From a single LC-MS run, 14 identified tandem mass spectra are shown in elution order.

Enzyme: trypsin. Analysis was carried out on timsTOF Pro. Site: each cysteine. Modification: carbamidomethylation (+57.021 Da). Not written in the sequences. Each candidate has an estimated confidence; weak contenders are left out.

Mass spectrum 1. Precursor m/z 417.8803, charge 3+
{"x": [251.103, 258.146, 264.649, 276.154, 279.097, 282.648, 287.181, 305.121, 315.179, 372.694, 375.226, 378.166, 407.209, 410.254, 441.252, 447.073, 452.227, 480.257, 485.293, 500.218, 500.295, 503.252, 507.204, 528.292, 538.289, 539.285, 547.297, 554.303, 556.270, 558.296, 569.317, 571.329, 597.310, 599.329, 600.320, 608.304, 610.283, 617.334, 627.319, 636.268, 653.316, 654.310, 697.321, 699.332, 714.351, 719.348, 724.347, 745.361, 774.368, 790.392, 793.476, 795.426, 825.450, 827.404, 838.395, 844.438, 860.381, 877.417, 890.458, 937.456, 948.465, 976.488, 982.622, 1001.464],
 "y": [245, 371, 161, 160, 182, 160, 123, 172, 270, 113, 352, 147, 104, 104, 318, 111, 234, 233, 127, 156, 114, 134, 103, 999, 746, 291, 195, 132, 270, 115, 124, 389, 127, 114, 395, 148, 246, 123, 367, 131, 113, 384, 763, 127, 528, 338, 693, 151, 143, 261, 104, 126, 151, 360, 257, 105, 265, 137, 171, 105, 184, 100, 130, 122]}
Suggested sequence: SARVNADYVEK
Estimated probability: 0.99
Marked peaks: {"b(5)": 528.29, "b(7)-17": 697.32, "y(4)": 538.29, "y(6)": 724.35, "b(7)": 714.35, "a(6)": 571.33, "y(2)-18": 258.15, "y(3)": 375.23, "b(3)": 315.18, "b(8)-17": 860.38, "y(7)": 838.40, "int(DY-28)": 251.10, "int(DY)": 279.10, "b(5)^2": 264.65, "y(2)": 276.15, "int(DYV)": 378.17, "b(8)": 877.42, "a(3)": 287.18, "b(6)": 599.33, "a(5)": 500.30, "y(5)": 653.32, "y(8)": 937.46, "b(9)": 976.49}

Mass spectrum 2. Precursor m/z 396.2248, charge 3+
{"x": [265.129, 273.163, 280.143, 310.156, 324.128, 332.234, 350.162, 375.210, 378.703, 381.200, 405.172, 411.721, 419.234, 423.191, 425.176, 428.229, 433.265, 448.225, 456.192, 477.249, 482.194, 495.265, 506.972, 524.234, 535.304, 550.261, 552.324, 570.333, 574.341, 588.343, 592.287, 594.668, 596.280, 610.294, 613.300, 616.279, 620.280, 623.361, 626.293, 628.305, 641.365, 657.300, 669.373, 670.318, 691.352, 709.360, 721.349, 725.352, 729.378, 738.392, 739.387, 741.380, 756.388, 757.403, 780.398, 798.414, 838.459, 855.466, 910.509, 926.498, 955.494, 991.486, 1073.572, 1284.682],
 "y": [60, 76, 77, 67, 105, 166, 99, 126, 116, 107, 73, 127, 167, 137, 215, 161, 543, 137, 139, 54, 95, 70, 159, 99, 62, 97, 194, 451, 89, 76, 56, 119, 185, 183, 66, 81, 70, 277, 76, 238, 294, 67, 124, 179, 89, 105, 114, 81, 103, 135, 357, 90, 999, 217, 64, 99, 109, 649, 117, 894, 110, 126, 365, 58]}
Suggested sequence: IFAVDAHTGKK
Estimated probability: 0.99
Marked peaks: {"y(7)": 756.39, "y(9)": 926.50, "y(8)": 855.47, "y(5)": 570.33, "y(10)": 1073.57, "y(7)-17": 739.39, "y(6)": 641.37, "y(6)-18": 623.36, "int(DAHT)": 425.18, "y(5)-18": 552.32, "y(8)-18^2": 419.23, "y(3)": 332.23, "b(8)^2": 428.23, "y(7)-18": 738.39, "y(7)^2": 378.70, "int(DAH)": 324.13}

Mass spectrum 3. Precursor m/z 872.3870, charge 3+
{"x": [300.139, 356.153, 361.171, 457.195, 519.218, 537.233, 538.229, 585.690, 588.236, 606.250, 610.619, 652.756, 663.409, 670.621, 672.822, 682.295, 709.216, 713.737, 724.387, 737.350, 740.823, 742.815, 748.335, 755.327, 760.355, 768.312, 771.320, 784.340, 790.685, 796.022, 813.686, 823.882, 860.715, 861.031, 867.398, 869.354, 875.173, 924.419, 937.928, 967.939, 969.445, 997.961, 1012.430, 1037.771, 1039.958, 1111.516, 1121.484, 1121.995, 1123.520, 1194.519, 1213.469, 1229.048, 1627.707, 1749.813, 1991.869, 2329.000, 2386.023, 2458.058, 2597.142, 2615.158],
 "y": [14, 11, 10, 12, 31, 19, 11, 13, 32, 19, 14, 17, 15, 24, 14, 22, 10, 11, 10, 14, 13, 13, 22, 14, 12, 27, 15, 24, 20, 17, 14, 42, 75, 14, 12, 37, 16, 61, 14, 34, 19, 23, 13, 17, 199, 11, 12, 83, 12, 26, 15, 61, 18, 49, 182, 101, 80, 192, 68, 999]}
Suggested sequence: SAAGSYSGSTTGASSNTSSSSRAYGASR
Estimated probability: 0.90
Marked peaks: {"y(22)^2": 1039.96, "b(22)": 1991.87, "y(24)": 2329.00, "y(25)": 2386.02, "y(26)^2": 1229.05, "y(19)^2": 924.42, "b(10)": 869.35, "y(20)^2": 967.94, "b(6)-18": 519.22, "b(9)": 768.31, "b(6)": 537.23, "b(7)-18": 606.25, "y(17)-18": 1627.71, "y(23)^2": 1121.48, "b(5)-18": 356.15, "y(11)-17": 1111.52}

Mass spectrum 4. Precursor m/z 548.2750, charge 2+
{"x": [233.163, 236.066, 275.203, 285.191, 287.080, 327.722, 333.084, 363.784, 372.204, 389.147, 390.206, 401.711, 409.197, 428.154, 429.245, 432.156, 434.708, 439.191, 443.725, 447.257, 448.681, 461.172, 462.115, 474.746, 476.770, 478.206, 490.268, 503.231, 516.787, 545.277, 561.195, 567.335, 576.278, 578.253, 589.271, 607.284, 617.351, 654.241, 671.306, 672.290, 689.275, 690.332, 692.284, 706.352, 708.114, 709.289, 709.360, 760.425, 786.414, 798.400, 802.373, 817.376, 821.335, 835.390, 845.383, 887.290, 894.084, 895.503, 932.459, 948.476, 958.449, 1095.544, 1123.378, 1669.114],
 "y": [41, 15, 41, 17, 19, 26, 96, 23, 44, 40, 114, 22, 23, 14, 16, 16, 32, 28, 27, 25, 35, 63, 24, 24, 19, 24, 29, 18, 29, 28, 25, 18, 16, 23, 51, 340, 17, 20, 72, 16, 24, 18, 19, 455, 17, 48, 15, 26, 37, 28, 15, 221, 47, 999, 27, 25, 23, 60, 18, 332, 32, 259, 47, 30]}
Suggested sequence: FLEVCGDKK
Estimated probability: 0.99
Marked peaks: {"y(7)": 835.39, "y(6)": 706.35, "y(5)": 607.28, "y(8)": 948.48, "precursor": 1095.54, "y(7)-18": 817.38, "b(3)": 390.21, "int(CGD)": 333.08, "y(5)-18": 589.27, "b(7)": 821.34, "a(2)": 233.16, "y(2)": 275.20, "int(EVC)": 389.15, "y(4)": 447.26, "y(8)^2": 474.75, "y(7)-18^2": 409.20, "int(VCGD)": 432.16, "y(4)-18": 429.25}

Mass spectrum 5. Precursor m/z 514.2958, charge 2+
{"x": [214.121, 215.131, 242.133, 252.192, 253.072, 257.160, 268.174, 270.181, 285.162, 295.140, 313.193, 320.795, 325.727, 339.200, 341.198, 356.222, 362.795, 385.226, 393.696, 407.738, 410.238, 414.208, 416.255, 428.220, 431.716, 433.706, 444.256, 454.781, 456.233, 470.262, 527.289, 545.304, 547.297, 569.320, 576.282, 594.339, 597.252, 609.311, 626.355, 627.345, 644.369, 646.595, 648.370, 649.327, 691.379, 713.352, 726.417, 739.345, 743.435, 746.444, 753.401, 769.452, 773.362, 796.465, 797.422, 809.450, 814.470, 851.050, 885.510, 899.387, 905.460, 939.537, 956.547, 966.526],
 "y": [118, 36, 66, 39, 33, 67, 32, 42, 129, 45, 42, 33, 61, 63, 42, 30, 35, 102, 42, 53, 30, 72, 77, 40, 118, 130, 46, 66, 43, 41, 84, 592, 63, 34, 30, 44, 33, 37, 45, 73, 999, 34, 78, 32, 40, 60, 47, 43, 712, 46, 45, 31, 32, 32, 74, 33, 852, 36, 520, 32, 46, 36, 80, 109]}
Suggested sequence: AAAAVVEQIR
Estimated probability: 0.99
Marked peaks: {"y(5)": 644.37, "y(7)": 814.47, "y(6)": 743.44, "y(4)": 545.30, "y(8)": 885.51, "b(3)": 214.12, "y(4)-18": 527.29, "y(9)": 956.55, "y(3)": 416.26, "y(5)-17": 627.35, "y(7)^2": 407.74, "y(6)-17": 726.42, "y(5)-18": 626.36, "int(AVV)": 270.18, "y(9)-17^2": 470.26, "y(9)-17": 939.54, "y(7)-18": 796.47}

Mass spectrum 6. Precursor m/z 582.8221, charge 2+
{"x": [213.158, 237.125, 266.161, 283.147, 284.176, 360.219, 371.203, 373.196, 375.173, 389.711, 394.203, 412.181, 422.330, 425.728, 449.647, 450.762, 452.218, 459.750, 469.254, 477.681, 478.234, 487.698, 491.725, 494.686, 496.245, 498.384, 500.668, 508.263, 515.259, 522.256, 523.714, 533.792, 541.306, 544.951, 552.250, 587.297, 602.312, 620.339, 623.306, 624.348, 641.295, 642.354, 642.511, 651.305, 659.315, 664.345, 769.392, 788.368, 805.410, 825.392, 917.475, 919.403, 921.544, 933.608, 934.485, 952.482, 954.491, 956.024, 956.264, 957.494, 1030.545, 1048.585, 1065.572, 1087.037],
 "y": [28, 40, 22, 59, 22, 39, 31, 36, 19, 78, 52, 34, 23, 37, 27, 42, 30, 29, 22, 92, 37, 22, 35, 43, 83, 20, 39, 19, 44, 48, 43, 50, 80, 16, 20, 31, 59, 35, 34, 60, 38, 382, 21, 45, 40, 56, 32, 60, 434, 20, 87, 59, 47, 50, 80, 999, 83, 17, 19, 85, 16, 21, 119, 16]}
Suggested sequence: VLFYTGLSHK
Estimated probability: 0.99
Marked peaks: {"y(8)": 952.48, "y(7)": 805.41, "y(6)": 642.35, "y(9)": 1065.57, "y(5)": 541.31, "y(8)-18": 934.49, "b(5)": 624.35, "y(7)-18^2": 394.20, "y(3)": 371.20, "b(2)": 213.16, "y(2)": 284.18, "y(2)-18": 266.16}

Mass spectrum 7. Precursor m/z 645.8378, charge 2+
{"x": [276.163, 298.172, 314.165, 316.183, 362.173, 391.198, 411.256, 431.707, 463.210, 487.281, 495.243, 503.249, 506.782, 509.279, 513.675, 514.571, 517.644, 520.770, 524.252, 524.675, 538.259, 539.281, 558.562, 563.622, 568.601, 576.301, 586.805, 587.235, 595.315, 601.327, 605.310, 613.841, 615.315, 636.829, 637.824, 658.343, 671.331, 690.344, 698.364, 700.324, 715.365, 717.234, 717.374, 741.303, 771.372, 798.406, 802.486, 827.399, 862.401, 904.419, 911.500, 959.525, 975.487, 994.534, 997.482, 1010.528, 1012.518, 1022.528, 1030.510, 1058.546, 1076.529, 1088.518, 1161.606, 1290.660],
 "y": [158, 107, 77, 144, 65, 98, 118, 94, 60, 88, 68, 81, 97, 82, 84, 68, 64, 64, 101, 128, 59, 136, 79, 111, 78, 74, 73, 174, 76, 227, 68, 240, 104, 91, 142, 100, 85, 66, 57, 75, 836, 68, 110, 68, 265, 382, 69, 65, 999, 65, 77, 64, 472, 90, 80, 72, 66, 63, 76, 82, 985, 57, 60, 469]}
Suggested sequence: TLTLM(ox)GGPIDTR
Estimated probability: 0.99
Marked peaks: {"y(8)": 862.40, "y(10)": 1076.53, "y(7)": 715.37, "y(9)": 975.49, "precursor": 1290.66, "y(8)-64": 798.41, "y(5)": 601.33, "y(2)": 276.16, "b(3)": 316.18, "b(4)-18": 411.26, "b(3)-18": 298.17, "b(6)-18": 615.32, "y(6)": 658.34, "y(3)": 391.20, "y(8)^2": 431.71, "precursor-18^2": 636.83, "b(10)-18": 997.48, "y(11)^2": 595.32, "b(5)": 576.30, "y(11)-17^2": 586.81, "b(7)": 690.34, "int(TLM(ox))": 362.17}

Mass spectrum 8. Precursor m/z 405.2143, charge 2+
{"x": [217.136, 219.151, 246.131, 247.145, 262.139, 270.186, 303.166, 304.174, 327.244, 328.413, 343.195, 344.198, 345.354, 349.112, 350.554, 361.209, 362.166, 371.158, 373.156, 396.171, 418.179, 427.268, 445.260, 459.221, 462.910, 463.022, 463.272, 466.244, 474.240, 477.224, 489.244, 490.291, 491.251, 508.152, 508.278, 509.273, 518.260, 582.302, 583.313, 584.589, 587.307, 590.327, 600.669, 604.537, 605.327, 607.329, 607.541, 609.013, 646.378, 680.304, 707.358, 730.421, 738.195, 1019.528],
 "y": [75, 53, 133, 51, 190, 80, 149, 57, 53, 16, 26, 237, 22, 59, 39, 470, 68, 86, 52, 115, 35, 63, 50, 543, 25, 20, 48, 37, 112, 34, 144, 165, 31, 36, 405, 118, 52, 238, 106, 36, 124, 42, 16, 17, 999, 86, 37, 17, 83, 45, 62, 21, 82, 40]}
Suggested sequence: GFPFVDK
Estimated probability: 0.95
Marked peaks: {"y(5)": 605.33, "int(PFVD)": 459.22, "y(3)": 361.21, "y(4)": 508.28, "int(PFV)": 344.20, "y(2)": 262.14, "y(5)^2": 303.17, "y(4)-17^2": 246.13, "int(FV)": 247.15, "y(4)-17": 491.25, "y(3)-18": 343.20}

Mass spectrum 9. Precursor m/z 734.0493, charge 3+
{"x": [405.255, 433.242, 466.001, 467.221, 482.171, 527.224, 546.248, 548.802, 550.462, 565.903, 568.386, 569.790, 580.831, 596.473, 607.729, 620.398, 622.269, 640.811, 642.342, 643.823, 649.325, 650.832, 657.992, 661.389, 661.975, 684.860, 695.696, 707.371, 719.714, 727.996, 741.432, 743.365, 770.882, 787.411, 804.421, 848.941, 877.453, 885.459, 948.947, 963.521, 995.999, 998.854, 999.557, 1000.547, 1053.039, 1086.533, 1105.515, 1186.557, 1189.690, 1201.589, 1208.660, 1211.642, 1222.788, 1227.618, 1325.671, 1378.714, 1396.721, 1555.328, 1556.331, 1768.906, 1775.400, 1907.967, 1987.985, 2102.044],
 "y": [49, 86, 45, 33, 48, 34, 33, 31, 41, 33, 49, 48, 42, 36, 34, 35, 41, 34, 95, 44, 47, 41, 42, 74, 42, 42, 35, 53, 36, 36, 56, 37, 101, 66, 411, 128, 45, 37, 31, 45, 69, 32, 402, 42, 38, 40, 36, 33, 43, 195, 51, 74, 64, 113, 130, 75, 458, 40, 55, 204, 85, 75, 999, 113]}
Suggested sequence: VIGYARPELPDNAPAM(ox)TQIK
Estimated probability: 0.99
Marked peaks: {"y(18)": 1987.99, "b(13)": 1396.72, "y(7)": 804.42, "b(9)": 999.56, "y(11)": 1201.59, "b(12)": 1325.67, "y(15)^2": 848.94, "y(14)^2": 770.88, "b(4)": 433.24, "b(13)-18": 1378.71, "b(11)": 1211.64, "y(7)-17": 787.41, "y(6)": 707.37, "y(12)-17^2": 649.33, "y(10)-18": 1086.53, "b(10)^2": 548.80}

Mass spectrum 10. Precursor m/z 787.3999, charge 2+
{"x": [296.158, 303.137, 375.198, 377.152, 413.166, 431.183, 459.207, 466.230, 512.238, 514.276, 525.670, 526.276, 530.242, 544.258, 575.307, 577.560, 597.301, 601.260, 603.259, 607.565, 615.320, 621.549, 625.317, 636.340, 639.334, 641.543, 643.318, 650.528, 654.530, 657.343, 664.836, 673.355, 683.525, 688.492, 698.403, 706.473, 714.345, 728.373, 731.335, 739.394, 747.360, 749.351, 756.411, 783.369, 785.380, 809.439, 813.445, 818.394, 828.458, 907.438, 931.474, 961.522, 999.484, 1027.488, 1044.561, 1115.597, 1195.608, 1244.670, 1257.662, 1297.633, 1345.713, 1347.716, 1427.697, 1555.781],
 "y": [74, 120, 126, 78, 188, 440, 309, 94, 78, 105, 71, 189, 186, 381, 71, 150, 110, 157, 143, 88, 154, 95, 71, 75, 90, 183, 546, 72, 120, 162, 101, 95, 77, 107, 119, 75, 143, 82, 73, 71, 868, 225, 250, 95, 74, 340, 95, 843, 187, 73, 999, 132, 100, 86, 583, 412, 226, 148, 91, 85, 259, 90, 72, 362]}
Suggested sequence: VETEAILAGDLSNNK
Estimated probability: 0.99
Marked peaks: {"y(9)": 931.47, "y(7)": 747.36, "y(8)": 818.39, "y(10)": 1044.56, "b(6)": 643.32, "y(11)": 1115.60, "b(8)-18": 809.44, "b(4)": 459.21, "y(13)": 1345.71, "b(7)": 756.41, "b(5)": 530.24, "y(3)": 375.20, "y(10)-17^2": 514.28, "y(13)-17^2": 664.84, "b(10)": 999.48, "y(13)^2": 673.36, "b(5)-18": 512.24, "b(14)": 1427.70, "b(6)-18": 625.32, "y(5)": 575.31}

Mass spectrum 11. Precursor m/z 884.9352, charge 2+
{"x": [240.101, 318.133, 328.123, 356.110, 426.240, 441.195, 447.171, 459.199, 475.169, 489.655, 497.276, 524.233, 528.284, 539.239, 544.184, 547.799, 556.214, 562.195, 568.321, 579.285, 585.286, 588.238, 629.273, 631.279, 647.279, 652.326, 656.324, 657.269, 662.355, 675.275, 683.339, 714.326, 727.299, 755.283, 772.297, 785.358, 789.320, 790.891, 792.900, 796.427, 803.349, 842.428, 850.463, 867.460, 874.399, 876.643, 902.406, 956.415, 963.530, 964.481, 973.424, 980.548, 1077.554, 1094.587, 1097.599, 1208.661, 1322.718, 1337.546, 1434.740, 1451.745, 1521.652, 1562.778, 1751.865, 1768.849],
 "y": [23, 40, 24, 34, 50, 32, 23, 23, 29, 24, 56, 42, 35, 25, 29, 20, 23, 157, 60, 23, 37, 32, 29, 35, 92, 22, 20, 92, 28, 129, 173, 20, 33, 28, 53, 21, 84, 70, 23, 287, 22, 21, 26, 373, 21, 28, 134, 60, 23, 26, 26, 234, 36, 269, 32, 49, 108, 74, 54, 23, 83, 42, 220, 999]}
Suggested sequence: STEEDINLALDAAHAAK
Estimated probability: 0.99
Marked peaks: {"precursor": 1768.85, "y(9)": 867.46, "y(8)": 796.43, "y(11)": 1094.59, "y(10)": 980.55, "y(7)": 683.34, "b(5)": 562.20, "b(8)": 902.41, "b(6)": 675.28, "y(13)": 1322.72, "b(6)-18": 657.27, "b(7)": 789.32, "y(15)^2": 790.89, "y(6)": 568.32, "b(9)-17": 956.42, "y(5)": 497.28, "y(14)-17": 1434.74, "b(7)-17": 772.30, "y(4)": 426.24, "y(15)-18": 1562.78, "b(3)": 318.13, "y(11)-17": 1077.55, "b(5)-18": 544.18, "b(9)": 973.42, "y(14)": 1451.75, "b(4)": 447.17, "y(10)-17": 963.53, "y(11)^2": 547.80}

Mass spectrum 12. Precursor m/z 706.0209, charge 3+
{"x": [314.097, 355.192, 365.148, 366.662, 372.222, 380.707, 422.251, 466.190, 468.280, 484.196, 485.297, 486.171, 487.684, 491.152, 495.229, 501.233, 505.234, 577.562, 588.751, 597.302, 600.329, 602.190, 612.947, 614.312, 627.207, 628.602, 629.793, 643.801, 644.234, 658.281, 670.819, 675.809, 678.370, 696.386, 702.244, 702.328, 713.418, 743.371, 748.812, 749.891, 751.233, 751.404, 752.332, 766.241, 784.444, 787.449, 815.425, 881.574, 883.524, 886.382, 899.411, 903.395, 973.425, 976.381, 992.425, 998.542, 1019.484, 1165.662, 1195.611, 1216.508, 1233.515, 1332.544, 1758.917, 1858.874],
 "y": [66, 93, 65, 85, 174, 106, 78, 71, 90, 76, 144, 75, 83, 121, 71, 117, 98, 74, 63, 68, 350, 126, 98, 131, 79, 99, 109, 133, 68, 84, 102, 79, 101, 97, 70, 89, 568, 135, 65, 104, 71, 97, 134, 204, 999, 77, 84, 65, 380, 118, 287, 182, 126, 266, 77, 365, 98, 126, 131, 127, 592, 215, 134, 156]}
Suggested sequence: VGTPLM(ox)QCSQDVAIDLPQK
Estimated probability: 0.99
Marked peaks: {"y(7)": 784.44, "b(11)": 1233.52, "y(6)": 713.42, "y(8)": 883.52, "y(9)": 998.54, "y(5)": 600.33, "b(8)": 903.40, "y(3)": 372.22, "y(16)": 1858.87, "y(4)": 485.30, "b(7)": 743.37, "y(11)-18": 1195.61, "b(11)-17": 1216.51, "b(9)-17": 973.43, "int(CSQD)": 491.15, "b(8)-17": 886.38, "y(6)-17": 696.39, "b(4)": 355.19, "b(5)": 468.28, "b(6)-18": 597.30}

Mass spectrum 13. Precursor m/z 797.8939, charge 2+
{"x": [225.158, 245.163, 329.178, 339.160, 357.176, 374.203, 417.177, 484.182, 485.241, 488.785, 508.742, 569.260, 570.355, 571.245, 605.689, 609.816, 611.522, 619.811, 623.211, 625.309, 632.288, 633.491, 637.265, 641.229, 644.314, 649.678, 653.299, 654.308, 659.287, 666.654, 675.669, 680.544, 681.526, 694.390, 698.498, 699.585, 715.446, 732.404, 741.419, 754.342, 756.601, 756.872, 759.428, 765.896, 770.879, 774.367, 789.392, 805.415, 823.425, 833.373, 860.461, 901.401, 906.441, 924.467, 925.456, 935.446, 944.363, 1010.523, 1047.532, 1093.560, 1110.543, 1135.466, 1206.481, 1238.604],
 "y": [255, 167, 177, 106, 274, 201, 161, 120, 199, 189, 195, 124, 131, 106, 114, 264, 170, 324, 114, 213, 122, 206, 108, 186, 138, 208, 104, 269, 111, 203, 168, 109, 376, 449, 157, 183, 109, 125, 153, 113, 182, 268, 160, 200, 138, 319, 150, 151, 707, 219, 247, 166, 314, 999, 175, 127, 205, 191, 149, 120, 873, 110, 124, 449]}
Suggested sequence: EGGLQWTESM(ox)SILK
Estimated probability: 0.90
Marked peaks: {"y(8)": 924.47, "y(9)": 1110.54, "y(7)": 823.43, "y(6)": 694.39, "y(10)": 1238.60, "y(10)^2": 619.81, "b(4)": 357.18, "precursor-64^2": 765.90, "b(5)": 485.24, "a(4)": 329.18, "b(8)": 901.40, "int(WTE)": 417.18, "y(7)-18": 805.42, "precursor-17^2": 789.39, "b(7)-18": 754.34, "b(10)": 1135.47, "b(4)-18": 339.16, "b(6)-18": 653.30}

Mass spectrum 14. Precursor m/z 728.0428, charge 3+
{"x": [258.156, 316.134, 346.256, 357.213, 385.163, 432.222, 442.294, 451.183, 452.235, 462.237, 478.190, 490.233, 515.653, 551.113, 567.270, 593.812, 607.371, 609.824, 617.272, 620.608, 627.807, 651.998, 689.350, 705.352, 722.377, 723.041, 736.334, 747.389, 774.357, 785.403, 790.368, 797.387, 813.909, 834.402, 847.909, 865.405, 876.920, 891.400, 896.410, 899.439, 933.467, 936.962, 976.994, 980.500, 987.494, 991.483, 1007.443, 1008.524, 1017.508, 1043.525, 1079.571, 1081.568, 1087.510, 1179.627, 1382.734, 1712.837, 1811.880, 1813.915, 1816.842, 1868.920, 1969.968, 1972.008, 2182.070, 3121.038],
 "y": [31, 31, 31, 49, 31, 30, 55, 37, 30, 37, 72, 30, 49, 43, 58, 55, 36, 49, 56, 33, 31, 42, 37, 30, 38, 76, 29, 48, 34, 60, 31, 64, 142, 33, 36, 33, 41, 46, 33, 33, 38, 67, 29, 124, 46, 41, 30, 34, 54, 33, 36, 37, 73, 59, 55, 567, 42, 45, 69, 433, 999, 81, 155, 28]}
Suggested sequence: VITGVSGGEFGVVGKVEAYDAK
Estimated probability: 0.90
Marked peaks: {"y(20)": 1969.97, "y(17)": 1712.84, "y(19)": 1868.92, "y(9)": 980.50, "y(5)": 567.27, "y(13)": 1382.73, "y(12)-17^2": 609.82, "int(KVE)": 357.21, "y(14)-18^2": 747.39, "y(18)": 1811.88, "precursor-17^3": 722.38, "y(8)^2": 462.24, "y(17)-18^2": 847.91, "y(10)": 1079.57, "y(20)-17^2": 976.99}